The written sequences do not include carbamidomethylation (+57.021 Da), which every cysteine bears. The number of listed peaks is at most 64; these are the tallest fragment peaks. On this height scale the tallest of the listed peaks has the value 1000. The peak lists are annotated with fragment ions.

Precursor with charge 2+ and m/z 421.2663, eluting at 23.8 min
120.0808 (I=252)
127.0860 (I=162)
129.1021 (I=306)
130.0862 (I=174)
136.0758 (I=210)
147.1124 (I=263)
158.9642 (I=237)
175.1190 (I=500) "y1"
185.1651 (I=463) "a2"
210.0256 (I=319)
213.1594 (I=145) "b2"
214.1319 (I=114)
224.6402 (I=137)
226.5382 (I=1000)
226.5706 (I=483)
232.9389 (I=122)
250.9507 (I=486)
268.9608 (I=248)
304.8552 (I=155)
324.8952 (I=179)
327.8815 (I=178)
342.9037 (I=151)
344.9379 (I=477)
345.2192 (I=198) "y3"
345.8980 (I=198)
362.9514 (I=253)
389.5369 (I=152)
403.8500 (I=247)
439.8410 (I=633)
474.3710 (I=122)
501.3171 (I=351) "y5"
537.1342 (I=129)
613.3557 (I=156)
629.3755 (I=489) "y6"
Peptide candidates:
1) VLQGVVAR | 90%
Modified residues: none | Calculated mass: 840.5181 Da | Error: -0.1 ppm | Observed mass: 840.518 Da | Stretches of unproven order: V1-L2, G4-V5, V6-A7

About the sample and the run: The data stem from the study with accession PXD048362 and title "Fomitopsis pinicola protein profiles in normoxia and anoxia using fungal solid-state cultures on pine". Sample source (organism): Fomitopsis pinicola. Proteolytic enzyme: trypsin. Instrument for these spectra: Orbitrap Exploris 480.